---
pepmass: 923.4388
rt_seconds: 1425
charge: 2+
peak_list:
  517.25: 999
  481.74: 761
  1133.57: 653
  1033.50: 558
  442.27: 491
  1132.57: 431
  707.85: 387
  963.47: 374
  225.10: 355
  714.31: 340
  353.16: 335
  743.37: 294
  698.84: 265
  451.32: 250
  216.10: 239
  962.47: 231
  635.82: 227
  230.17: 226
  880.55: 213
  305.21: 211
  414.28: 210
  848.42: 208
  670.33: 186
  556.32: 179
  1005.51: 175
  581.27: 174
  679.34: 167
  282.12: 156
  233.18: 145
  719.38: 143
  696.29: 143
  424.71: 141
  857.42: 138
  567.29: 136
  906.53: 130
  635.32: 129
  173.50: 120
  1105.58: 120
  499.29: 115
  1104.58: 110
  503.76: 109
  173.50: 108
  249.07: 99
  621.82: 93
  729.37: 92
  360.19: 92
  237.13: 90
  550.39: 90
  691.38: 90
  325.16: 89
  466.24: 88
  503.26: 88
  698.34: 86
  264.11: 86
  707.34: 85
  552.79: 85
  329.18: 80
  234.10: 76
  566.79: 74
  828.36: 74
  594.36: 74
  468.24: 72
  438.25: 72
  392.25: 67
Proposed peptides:
1. [TMTpro]-HGGYENAVHSGALDD (confidence 0.99)
PTMs: a TMTpro tag on the N-terminus | Mass error: +0.9 ppm | Matched intensity: 47% | Cleavages seen: 11 of 14 | Protein: T-complex protein 1 subunit alpha (Tcp1, P28480) | Position in protein: 542-556 | Measured neutral mass: 1844.863 Da
Fragment assignments: 517.25 is b7++, 1033.50 is b7, 442.27 is b1, 1132.57 is b8, 714.31 is y7, 353.16 is internal-HSGA, 216.10 is internal-SGA, 962.47 is b6, 305.21 is whole tag, 414.28 is a1, 848.42 is b5, 556.32 is b3, 1005.51 is a7, 282.12 is internal-HSG, 719.38 is b4, 696.29 is y7-H2O, 635.32 is b9++, 1105.58 is a8 iso1, 499.29 is b2, 1104.58 is a8, 249.07 is y2, 691.38 is a4, 698.34 is b11-H2O++, 264.11 is internal-HSG-H2O, 707.34 is b11++, 329.18 is internal-SGAL, 566.79 is b8++

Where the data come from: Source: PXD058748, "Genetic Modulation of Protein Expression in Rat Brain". The analysed material came from Rattus norvegicus. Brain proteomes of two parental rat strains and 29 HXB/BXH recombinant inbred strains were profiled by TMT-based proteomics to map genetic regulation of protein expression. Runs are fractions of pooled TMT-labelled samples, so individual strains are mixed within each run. Conditions of this sample: material: whole brain. Enzyme used for proteolysis: trypsin. Mass spectrometer Orbitrap Fusion, fragmentation HCD.